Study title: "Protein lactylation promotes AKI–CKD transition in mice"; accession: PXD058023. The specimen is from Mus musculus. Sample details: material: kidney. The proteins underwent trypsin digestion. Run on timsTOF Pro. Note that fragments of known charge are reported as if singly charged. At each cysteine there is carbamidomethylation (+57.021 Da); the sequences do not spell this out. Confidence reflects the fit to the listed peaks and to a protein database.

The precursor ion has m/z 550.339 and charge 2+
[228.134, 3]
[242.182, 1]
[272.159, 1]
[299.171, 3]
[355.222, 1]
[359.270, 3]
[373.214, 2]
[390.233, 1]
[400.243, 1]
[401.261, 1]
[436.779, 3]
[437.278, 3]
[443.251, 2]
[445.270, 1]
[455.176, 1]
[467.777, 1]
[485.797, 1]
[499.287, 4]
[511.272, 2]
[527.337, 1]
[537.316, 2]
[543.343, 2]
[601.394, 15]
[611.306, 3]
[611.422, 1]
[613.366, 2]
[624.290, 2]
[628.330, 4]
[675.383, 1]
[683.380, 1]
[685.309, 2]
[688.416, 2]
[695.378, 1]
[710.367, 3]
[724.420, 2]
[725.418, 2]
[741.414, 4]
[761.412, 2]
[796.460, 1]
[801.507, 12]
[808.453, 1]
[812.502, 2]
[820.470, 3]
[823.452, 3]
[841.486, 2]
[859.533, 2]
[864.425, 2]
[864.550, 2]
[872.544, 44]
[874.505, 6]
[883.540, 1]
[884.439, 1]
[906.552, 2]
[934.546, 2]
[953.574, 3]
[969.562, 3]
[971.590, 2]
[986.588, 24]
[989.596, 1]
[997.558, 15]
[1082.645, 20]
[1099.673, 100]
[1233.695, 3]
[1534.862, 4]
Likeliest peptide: LNAK[Lactyl]EIVLK (75%)
Peak identities: 228.13 (b2) | 299.17 (b3) | 359.27 (y3) | 401.26 (y6(2+)) | 436.78 (y7(2+)) | 437.28 (y7(2+) isotope) | 443.25 (internal K[Lactyl]EI) | 499.29 (b4) | 601.39 (y5) | 611.31 (b5-NH3) | 628.33 (b5) | 741.41 (b6) | 801.51 (y6) | 823.45 (b7-NH3) | 872.54 (y7) | 953.57 (b8) | 969.56 (y8-NH3) | 986.59 (y8) | 1099.67 (parent)